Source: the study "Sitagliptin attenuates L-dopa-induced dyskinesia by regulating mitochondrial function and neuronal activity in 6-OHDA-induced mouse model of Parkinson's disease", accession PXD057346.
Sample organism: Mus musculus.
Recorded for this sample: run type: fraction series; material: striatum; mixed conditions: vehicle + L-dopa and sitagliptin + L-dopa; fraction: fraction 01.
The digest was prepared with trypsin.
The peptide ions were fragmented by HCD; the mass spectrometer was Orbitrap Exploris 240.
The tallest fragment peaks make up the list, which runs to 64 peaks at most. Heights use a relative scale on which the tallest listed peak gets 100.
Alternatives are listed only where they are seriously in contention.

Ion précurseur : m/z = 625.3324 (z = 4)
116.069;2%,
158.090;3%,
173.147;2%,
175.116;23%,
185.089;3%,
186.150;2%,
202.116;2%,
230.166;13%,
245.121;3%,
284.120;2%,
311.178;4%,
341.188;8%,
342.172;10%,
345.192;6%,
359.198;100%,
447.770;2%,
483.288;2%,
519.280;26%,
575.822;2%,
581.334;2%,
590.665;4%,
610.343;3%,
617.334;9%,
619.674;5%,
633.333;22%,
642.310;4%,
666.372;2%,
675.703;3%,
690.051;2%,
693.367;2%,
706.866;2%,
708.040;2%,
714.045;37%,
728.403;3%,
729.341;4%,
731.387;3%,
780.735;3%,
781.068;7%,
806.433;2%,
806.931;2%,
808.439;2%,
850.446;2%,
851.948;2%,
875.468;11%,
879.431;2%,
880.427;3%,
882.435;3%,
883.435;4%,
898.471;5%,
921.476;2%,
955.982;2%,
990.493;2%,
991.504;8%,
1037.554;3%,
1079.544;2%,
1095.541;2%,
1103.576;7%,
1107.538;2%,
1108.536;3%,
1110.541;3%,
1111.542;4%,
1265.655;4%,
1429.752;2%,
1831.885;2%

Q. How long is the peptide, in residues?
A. 16 residues.

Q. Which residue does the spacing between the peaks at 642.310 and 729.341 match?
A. That is a gap of 87.031, so it matches serine (S) (residue mass 87.032).

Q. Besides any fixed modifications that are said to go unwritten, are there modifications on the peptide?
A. Yes. Modification list: a TMT 6/10/11-plex tag on the N-terminus, a TMT 6/10/11-plex tag on K3 and a TMT 6/10/11-plex tag on K9.

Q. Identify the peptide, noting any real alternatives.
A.
  [TMT6plex]-DGK[TMT6plex]YDLDFK[TMT6plex]SPADPSR (confidence 0.99)

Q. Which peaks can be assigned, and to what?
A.
| m/z | ion |
|---|---|
| 359.198 | y3 |
| 714.045 | b13^3+ |
| 519.280 | b5^2+ |
| 175.116 | y1 |
| 633.333 | b7^2+ |
| 230.166 | whole tag |
| 342.172 | y3-NH3 |
| 617.334 | y9^2+ |
| 341.188 | y3-H2O |
| 345.192 | b1 |
| 619.674 | b10^3+ |
| 642.310 | y6 |
| 729.341 | y7 |
| 590.665 | b9^3+ |
| 1265.655 | b7 |
| 245.121 | y2-NH3 |
| 731.387 | y11^2+ |
| 185.089 | SP internal |
| 675.703 | b12^3+ |
| 158.090 | y1-NH3 |
| 1037.554 | b5 |
| 284.120 | PAD internal |
| 693.367 | GK[TMT6plex]YD internal |
| 706.866 | b8^2+ |
| 575.822 | b6^2+ |

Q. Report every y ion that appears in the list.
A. y1, y3, y6, y7, y9 and y11.

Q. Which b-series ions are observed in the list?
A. b1, b5, b6, b7, b8, b9, b10, b12 and b13.